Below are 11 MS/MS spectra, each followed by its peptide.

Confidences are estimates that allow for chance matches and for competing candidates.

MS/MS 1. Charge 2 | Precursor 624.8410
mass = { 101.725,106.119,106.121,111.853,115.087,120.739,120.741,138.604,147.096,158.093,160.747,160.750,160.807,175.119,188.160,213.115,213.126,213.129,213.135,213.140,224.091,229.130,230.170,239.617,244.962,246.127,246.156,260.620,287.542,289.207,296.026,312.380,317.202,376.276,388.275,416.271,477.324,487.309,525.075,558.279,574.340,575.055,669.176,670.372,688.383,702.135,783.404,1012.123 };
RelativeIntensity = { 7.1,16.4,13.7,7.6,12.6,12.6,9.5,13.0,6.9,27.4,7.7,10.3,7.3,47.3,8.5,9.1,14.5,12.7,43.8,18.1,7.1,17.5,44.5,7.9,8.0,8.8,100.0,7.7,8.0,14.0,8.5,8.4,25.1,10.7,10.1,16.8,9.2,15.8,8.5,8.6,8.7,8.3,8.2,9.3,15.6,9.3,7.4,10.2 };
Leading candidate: [TMT6plex]-SVASNLSDAR
Probability correct: 99%
Calculated mass: 1247.6673 Da; Cleavages seen: 7 of 9; Precursor neutral mass: 1247.667 Da; Order not shown by the fragments: L6-D8
Fragment ions: 246.16 is y2, 175.12 is y1, 230.17 is intact tag, 158.09 is y1-17, 317.20 is b1, 229.13 is y2-17, 416.27 is b2, 487.31 is b3, 688.38 is b5, 289.21 is a1, 388.28 is a2, 670.37 is b5-18, 574.34 is b4

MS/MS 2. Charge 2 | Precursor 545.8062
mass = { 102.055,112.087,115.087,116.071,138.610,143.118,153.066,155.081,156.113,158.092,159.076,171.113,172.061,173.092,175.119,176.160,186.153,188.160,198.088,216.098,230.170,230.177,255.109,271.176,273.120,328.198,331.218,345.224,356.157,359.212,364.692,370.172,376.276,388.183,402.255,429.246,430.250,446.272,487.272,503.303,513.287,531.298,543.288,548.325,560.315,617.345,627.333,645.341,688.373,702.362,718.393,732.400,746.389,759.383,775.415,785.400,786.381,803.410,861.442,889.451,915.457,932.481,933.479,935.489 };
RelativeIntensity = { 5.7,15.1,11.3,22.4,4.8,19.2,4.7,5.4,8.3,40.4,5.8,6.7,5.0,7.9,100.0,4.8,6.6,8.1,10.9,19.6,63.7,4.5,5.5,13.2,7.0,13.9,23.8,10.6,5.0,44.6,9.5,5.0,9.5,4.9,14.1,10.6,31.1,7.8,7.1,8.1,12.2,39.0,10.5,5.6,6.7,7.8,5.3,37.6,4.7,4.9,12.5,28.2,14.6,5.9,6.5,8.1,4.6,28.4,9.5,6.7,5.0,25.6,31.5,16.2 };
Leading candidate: [TMT6plex]-EATNTGIR
Probability correct: 99%
Calculated mass: 1089.5981 Da; Cleavages seen: 7 of 7; Precursor neutral mass: 1089.598 Da; Order not shown by the fragments: none
Fragment ions: 175.12 is y1, 230.17 is intact tag, 359.21 is b1, 158.09 is y1-17, 531.30 is b3, 645.34 is b4, 430.25 is b2, 803.41 is b6, 732.40 is y7, 331.22 is a1, 216.10 is TN internal, 143.12 is GI-28 internal, 112.09 is imm. R-17, 746.39 is b5, 402.26 is a2, 328.20 is y3-17, 271.18 is y2-17, 718.39 is a5, 513.29 is b3-18, 198.09 is TN-18 internal, 429.25 is y4-17, 345.22 is y3, 543.29 is y5-17, 785.40 is b6-18, 503.30 is a3, 173.09 is AT internal, 446.27 is y4, 617.35 is a4, 273.12 is NTG internal, 171.11 is GI internal, 560.32 is y5, 775.42 is a6, 159.08 is TG internal, 102.06 is imm. E, 255.11 is NTG-18 internal, 155.08 is AT-18 internal, 627.33 is b4-18, 388.18 is ATNT internal, 786.38 is b6-17

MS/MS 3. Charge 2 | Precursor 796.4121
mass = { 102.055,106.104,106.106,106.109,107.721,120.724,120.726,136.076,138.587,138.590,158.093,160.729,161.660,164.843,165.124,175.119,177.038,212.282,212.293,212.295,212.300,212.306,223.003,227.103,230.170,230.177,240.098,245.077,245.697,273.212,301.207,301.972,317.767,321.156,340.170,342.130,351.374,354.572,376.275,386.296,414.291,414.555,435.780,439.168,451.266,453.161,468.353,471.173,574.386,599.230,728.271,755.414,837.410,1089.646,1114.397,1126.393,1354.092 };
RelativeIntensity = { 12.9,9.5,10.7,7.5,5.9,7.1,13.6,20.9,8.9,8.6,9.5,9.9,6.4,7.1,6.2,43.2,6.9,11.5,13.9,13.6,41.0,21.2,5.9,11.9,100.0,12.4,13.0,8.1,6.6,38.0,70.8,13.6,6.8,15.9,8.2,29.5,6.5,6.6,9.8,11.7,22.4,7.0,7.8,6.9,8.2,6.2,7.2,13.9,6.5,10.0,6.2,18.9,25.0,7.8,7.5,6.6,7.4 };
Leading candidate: [TMT6plex]-ALPEDEQELYR
Probability correct: 98%
Calculated mass: 1590.8092 Da; Cleavages seen: 5 of 10; Precursor neutral mass: 1590.810 Da; Order not shown by the fragments: P3-D5, E6-E8, L9-Y10
Fragment ions: 230.17 is intact tag, 301.21 is b1, 175.12 is y1, 273.21 is a1, 342.13 is PED internal, 837.41 is y6, 414.29 is b2, 136.08 is imm. Y, 755.41 is b5, 321.16 is y2-17, 471.17 is PEDE internal, 102.06 is imm. E, 386.30 is a2, 599.23 is PEDEQ internal, 158.09 is y1-17, 451.27 is y3, 728.27 is PEDEQE internal

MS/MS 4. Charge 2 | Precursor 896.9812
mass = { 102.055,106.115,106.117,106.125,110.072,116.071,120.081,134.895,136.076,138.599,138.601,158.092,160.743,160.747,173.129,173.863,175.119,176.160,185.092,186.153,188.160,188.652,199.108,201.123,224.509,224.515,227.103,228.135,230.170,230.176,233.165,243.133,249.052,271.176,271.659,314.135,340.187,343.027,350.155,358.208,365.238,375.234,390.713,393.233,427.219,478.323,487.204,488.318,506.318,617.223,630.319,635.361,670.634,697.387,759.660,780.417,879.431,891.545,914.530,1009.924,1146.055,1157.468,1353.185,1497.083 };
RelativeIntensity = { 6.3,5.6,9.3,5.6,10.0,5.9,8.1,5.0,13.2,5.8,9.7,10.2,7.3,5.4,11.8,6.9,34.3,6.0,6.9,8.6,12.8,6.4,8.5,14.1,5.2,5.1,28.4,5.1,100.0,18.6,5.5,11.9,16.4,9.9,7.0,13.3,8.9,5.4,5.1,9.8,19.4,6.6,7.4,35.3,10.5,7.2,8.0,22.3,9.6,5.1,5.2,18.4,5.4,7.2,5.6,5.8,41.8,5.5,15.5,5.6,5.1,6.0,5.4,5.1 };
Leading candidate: [TMT6plex]-YLEEDISPEISIR
Probability correct: 99%
Calculated mass: 1791.9457 Da; Cleavages seen: 7 of 12; Precursor neutral mass: 1791.948 Da; Order not shown by the fragments: E4-D5, I6-E9, S11-I12
Fragment ions: 230.17 is intact tag, 879.43 is b5, 393.23 is b1, 175.12 is y1, 488.32 is y4, 365.24 is a1, 635.36 is b3, 914.53 is y8, 314.14 is SPE internal, 136.08 is imm. Y, 427.22 is ISPE internal, 158.09 is y1-17, 271.18 is y2-17, 358.21 is y3-17, 506.32 is b2, 340.19 is PEI internal, 487.20 is LEED internal, 478.32 is a2, 697.39 is y6-17, 375.23 is y3, 102.06 is imm. E

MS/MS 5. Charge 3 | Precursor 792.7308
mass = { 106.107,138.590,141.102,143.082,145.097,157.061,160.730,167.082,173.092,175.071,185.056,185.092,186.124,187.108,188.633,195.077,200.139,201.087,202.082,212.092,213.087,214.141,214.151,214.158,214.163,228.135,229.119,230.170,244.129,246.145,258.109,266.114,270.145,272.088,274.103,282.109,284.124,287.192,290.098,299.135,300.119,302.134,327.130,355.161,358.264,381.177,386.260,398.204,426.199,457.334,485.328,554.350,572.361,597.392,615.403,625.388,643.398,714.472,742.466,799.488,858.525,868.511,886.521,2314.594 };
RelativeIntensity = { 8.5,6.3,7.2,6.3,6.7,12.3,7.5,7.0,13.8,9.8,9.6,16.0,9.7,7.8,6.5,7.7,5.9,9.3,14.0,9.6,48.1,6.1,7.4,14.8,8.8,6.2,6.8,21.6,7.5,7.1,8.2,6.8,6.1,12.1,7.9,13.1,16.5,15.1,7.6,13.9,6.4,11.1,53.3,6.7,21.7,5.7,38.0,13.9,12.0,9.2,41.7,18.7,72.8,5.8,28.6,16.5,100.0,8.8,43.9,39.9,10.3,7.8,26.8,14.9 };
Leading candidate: [TMT6plex]-GVVSAVGSPDNVAETAADSSSNL
Probability correct: 90%
Calculated mass: 2375.1655 Da; Cleavages seen: 9 of 22; Precursor neutral mass: 2375.171 Da; Order not shown by the fragments: P9-S21, N22-L23
Fragment ions: 643.40 is b5, 572.36 is b4, 327.13 is PDN internal, 213.09 is PD internal, 742.47 is b6, 485.33 is b3, 799.49 is b7, 386.26 is b2, 615.40 is a5, 886.52 is b8, 358.26 is a2, 230.17 is intact tag, 554.35 is b4-18, 625.39 is b5-18, 284.12 is AET-18 internal, 185.09 is SP internal, 287.19 is b1, 202.08 is SN internal, 173.09 is TA internal, 282.11 is SPD-18 internal, 157.06 is SS-18 internal, 272.09 is DSS-18 internal, 426.20 is PDNV internal, 302.13 is AET internal, 858.53 is a8, 175.07 is SS internal, 201.09 is AE internal, 457.33 is a3, 714.47 is a6, 258.11 is AAD internal, 274.10 is ADS internal, 868.51 is b8-18, 187.11 is VS internal, 290.10 is DSS internal, 244.13 is VGS internal, 246.15 is y2, 167.08 is SP-18 internal, 229.12 is y2-17, 145.10 is TA-28 internal, 300.12 is SPD internal, 143.08 is AA internal, 228.14 is y2-18

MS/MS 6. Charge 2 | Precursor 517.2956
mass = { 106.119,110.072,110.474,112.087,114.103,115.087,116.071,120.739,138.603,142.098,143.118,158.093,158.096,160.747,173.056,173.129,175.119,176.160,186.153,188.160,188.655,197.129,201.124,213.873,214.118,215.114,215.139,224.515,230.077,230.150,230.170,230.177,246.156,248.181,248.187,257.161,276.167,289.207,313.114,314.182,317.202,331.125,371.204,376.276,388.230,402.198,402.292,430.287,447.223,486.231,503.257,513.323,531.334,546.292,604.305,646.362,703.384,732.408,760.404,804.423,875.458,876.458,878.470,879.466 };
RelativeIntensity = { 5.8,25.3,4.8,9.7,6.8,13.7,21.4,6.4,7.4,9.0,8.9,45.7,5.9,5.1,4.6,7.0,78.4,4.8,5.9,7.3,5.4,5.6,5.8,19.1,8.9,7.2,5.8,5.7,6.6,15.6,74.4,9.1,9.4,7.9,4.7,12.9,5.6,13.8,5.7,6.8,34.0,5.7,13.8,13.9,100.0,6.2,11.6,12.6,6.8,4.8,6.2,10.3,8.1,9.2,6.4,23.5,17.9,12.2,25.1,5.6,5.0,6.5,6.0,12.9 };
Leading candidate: [TMT6plex]-SLTDGGVR
Probability correct: 99%
Calculated mass: 1032.5767 Da; Cleavages seen: 7 of 7; Precursor neutral mass: 1032.577 Da; Order not shown by the fragments: none
Fragment ions: 388.23 is y4, 175.12 is y1, 230.17 is intact tag, 158.09 is y1-17, 317.20 is b1, 760.40 is b6, 646.36 is b4, 703.38 is b5, 289.21 is a1, 371.20 is y4-17, 257.16 is y2-17, 430.29 is b2, 732.41 is a6, 402.29 is a2, 513.32 is b3-18, 112.09 is imm. R-17, 214.12 is GGV internal, 531.33 is b3, 314.18 is y3-17, 230.08 is DGG internal, 604.31 is y6, 503.26 is y5, 215.14 is LT internal, 331.13 is TDGG internal, 197.13 is LT-18 internal, 486.23 is y5-17, 173.06 is DG internal

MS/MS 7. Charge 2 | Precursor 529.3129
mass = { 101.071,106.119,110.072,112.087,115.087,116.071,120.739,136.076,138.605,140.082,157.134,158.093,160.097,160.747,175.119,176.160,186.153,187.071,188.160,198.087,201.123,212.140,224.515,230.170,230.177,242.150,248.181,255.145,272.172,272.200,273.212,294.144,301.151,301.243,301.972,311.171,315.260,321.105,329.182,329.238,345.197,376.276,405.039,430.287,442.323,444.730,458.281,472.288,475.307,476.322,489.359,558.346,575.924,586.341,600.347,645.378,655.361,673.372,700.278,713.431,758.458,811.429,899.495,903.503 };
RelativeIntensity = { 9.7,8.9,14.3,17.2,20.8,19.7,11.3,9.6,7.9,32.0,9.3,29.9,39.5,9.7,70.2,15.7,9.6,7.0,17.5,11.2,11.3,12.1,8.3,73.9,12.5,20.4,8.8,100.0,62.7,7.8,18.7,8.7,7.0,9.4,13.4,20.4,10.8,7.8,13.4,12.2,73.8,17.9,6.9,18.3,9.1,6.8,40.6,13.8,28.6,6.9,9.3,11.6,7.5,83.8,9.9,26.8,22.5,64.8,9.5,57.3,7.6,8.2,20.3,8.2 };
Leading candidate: [TMT6plex]-DLQSLPR
Probability correct: 99%
Calculated mass: 1056.6130 Da; Cleavages seen: 6 of 6; Precursor neutral mass: 1056.611 Da; Order not shown by the fragments: none
Fragment ions: 255.15 is y2-17, 586.34 is b3, 230.17 is intact tag, 345.20 is b1, 175.12 is y1, 673.37 is b4, 272.17 is y2, 713.43 is y6, 458.28 is b2, 158.09 is y1-17, 645.38 is a4, 655.36 is b4-18, 242.15 is LQ internal, 311.17 is LQS-18 internal, 430.29 is a2, 112.09 is imm. R-17, 472.29 is y4, 329.18 is LQS internal, 558.35 is a3, 201.12 is SL internal, 600.35 is y5, 101.07 is imm. Q

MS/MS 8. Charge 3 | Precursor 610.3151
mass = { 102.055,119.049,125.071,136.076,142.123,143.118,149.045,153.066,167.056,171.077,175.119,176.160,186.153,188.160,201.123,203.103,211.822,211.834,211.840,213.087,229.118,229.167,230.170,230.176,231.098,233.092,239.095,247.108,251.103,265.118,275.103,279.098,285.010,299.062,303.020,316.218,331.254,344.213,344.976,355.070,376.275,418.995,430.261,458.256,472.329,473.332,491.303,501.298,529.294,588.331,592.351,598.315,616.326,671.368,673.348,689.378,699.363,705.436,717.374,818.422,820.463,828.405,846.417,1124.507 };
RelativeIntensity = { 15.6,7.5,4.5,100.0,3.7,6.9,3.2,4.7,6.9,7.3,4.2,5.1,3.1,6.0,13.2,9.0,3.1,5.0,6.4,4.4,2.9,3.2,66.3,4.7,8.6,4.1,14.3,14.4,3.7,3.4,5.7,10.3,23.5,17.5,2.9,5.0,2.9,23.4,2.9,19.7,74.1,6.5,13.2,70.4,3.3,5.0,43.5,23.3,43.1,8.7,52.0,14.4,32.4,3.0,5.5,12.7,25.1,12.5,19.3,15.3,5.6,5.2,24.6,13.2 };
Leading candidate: [TMT6plex]-NNASTEYDLTDK[TMT6plex]
Probability correct: 99%
Calculated mass: 1827.9256 Da; Cleavages seen: 11 of 11; Precursor neutral mass: 1827.923 Da; Order not shown by the fragments: none
Fragment ions: 136.08 is imm. Y, 376.28 is y1, 458.26 is b2, 230.17 is intact tag, 592.35 is y3, 491.30 is y2, 529.29 is b3, 616.33 is b4, 699.36 is b5-18, 846.42 is b6, 344.21 is b1, 501.30 is a3, 717.37 is b5, 102.06 is imm. E, 818.42 is a6, 598.32 is b4-18, 1124.51 is b8, 430.26 is a2, 201.12 is DL-28 internal, 689.38 is a5, 705.44 is y4, 279.10 is YD internal, 203.10 is TE-28 internal, 588.33 is a4, 231.10 is TE internal, 820.46 is y5, 828.41 is b6-18, 316.22 is a1, 213.09 is TE-18 internal, 251.10 is YD-28 internal, 229.12 is DL internal

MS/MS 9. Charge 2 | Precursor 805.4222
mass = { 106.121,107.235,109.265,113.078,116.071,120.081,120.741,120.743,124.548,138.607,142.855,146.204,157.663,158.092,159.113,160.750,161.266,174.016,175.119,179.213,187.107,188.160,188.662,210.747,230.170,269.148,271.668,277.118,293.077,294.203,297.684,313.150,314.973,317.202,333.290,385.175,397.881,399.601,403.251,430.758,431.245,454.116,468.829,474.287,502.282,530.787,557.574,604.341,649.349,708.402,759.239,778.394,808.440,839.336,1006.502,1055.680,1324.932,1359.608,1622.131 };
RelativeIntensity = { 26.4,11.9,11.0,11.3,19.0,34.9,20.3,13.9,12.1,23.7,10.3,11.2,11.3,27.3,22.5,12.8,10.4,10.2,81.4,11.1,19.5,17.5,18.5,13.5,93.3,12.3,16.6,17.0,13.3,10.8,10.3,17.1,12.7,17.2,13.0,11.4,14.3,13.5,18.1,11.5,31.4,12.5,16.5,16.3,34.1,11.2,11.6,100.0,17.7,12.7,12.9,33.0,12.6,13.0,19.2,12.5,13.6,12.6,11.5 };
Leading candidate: [TMT6plex]-SNAFELDVGSSVR
Probability correct: 99%
Calculated mass: 1608.8310 Da; Cleavages seen: 7 of 12; Precursor neutral mass: 1608.830 Da; Order not shown by the fragments: L6-D7, V8-V12
Fragment ions: 604.34 is y6, 230.17 is intact tag, 175.12 is y1, 120.08 is imm. F, 502.28 is b3, 778.39 is b5, 431.25 is b2, 158.09 is y1-17, 1006.50 is b7, 403.25 is a2, 649.35 is b4, 317.20 is b1, 474.29 is a3

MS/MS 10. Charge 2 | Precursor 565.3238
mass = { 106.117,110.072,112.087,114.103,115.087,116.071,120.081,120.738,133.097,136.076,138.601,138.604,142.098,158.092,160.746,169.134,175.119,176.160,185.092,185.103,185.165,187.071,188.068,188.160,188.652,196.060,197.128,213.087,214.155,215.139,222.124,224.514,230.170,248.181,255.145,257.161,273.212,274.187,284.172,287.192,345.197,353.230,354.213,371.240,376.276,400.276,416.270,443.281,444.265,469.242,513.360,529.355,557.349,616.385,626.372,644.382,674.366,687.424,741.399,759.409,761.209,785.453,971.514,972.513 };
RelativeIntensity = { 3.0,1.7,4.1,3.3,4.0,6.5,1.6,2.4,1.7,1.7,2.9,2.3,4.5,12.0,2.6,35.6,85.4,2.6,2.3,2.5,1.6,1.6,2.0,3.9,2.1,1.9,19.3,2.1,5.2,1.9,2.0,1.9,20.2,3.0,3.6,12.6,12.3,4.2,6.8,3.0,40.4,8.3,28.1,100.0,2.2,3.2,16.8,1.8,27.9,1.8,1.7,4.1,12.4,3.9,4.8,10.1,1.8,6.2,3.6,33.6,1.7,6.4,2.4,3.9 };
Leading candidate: [TMT6plex]-DVLSDPVR
Probability correct: 99%
Calculated mass: 1128.6342 Da; Cleavages seen: 7 of 7; Precursor neutral mass: 1128.633 Da; Order not shown by the fragments: none
Fragment ions: 371.24 is y3, 175.12 is y1, 345.20 is b1, 169.13 is PV-28 internal, 759.41 is b5, 354.21 is y3-17, 444.27 is b2, 230.17 is intact tag, 197.13 is PV internal, 416.27 is a2, 257.16 is y2-17, 557.35 is b3, 158.09 is y1-17, 644.38 is b4, 353.23 is y3-18, 785.45 is y7, 626.37 is b4-18, 274.19 is y2, 112.09 is imm. R-17, 529.36 is a3, 616.39 is a4, 741.40 is b5-18, 185.09 is DP-28 internal, 213.09 is DP internal, 469.24 is y4-17

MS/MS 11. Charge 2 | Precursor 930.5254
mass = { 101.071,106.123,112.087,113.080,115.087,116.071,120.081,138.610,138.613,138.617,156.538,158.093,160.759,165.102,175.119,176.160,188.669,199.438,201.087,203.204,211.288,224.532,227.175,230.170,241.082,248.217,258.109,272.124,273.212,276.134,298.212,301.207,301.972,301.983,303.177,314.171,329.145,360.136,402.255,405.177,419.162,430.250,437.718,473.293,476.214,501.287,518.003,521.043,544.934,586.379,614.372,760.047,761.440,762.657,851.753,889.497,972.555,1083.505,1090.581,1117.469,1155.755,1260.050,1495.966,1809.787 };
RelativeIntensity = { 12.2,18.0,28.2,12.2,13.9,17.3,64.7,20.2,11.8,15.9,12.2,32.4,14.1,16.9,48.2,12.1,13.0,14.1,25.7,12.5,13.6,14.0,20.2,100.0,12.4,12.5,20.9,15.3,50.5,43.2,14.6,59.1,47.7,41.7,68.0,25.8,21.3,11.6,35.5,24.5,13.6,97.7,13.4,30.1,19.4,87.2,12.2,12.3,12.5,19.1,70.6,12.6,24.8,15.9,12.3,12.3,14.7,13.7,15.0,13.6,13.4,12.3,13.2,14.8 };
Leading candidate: [TMT6plex]-AEAIFQEALILEAGR
Probability correct: 99%
Calculated mass: 1859.0356 Da; Cleavages seen: 8 of 14; Precursor neutral mass: 1859.036 Da; Order not shown by the fragments: E7-E12, A13-G14
Fragment ions: 230.17 is intact tag, 430.25 is b2, 501.29 is b3, 614.37 is b4, 303.18 is y3, 120.08 is imm. F, 301.21 is b1, 273.21 is a1, 175.12 is y1, 276.13 is FQ internal, 402.26 is a2, 158.09 is y1-17, 473.29 is a3, 112.09 is imm. R-17, 314.17 is EAI internal, 201.09 is EA internal, 761.44 is b5, 405.18 is FQE internal, 329.15 is QEA internal, 258.11 is QE internal, 227.18 is LI internal, 476.21 is FQEA internal, 586.38 is a4, 298.21 is ALI internal, 889.50 is b6, 101.07 is imm. Q

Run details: organism=Drosophila melanogaster. Experimental condition: material: whole embryos; time: 3-5 h after egg laying (post-MZT); extract: iPOND streptavidin pull-down of EdU-labelled nascent chromatin; multiplexed conditions: EdU pulse and thymidine chase replicates. Proteolysis was carried out with trypsin. Fragment ions were generated by HCD.